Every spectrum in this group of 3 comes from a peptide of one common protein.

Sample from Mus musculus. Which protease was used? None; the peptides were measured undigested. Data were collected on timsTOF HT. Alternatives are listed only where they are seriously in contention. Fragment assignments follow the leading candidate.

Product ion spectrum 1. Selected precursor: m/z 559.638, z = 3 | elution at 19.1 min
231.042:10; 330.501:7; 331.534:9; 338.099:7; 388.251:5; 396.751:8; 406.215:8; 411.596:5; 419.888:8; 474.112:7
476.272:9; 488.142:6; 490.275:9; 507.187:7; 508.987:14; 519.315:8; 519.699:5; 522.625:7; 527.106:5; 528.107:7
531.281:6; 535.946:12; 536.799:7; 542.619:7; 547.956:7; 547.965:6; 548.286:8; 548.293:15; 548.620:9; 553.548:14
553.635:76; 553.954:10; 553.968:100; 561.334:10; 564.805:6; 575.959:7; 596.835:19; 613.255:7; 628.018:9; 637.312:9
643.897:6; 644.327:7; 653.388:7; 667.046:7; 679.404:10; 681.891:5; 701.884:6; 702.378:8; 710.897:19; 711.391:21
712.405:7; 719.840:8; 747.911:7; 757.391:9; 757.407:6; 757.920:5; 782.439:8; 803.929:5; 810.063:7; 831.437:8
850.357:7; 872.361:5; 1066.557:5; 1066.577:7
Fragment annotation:
388.251,y3
679.404,y5
396.751,y6^2+
596.835,y9^2+
653.388,y10^2+
710.897,y11^2+
701.884,y11-H2O^2+
702.378,y11-NH3^2+
757.407,b12-NH3^2+
553.635,prec-H2O^3+
553.968,prec-NH3^3+
Sequence: QQDLDRELYKLKQ
Assignment confidence: 99%

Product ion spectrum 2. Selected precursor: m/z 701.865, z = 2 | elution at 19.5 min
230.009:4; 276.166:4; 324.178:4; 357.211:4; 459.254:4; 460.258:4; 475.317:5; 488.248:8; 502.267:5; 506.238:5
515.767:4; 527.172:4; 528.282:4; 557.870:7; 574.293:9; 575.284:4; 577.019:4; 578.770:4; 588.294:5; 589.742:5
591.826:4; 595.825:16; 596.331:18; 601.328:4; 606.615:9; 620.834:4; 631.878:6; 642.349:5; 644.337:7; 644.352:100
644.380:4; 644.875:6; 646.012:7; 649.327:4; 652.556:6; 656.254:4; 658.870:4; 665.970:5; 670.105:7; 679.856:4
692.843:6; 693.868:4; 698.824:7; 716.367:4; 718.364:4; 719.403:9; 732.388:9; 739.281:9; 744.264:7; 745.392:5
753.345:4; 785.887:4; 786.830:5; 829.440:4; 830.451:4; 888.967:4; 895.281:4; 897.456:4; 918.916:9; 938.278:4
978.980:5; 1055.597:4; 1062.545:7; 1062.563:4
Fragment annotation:
459.254,y4
574.293,y5
1062.545,y9
595.825,y10^2+
644.352,y11^2+
488.248,b4
716.367,b6
829.440,b7
897.456,y8-H2O
528.282,b9-NH3^2+
460.258,a4
357.211,int. IDK
502.267,int. PKFE
596.331,y10^2+ isotope
830.451,b7 isotope
Sequence: DPKFEVIDKPQS
Assignment confidence: 99%

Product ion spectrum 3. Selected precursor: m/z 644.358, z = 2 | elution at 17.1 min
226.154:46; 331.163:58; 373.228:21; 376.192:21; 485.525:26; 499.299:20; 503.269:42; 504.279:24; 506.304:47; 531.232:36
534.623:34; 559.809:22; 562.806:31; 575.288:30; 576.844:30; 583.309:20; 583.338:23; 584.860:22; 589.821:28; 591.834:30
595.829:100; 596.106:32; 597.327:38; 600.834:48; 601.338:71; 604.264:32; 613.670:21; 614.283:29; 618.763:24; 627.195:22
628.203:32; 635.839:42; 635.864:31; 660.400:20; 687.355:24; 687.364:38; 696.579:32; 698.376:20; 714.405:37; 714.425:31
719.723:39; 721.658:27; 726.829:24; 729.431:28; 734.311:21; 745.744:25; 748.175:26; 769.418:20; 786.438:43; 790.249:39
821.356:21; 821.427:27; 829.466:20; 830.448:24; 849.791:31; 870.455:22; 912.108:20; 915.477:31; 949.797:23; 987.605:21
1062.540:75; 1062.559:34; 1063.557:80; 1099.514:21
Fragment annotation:
331.163,y3
687.364,y6
786.438,y7
915.477,y8
1062.540,y9
595.829,y10^2+
226.154,b2
373.228,b3
601.338,b5
714.425,b6
829.466,b7
591.834,b10^2+
769.418,y7-NH3
583.338,b5-H2O
583.309,b10-NH3^2+
635.839,prec-NH3^2+
376.192,int. FEV
Sequence: PKFEVIDKPQS
Assignment confidence: 90%

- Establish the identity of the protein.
  ATP synthase peripheral stalk subunit F6, mitochondrial (Atp5pf, P97450).

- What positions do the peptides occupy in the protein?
  QQDLDRELYKLKQ (68-80), DPKFEVIDKPQS (97-108), PKFEVIDKPQS (98-108).

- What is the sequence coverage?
  Coverage = 25/108 residues = 23%.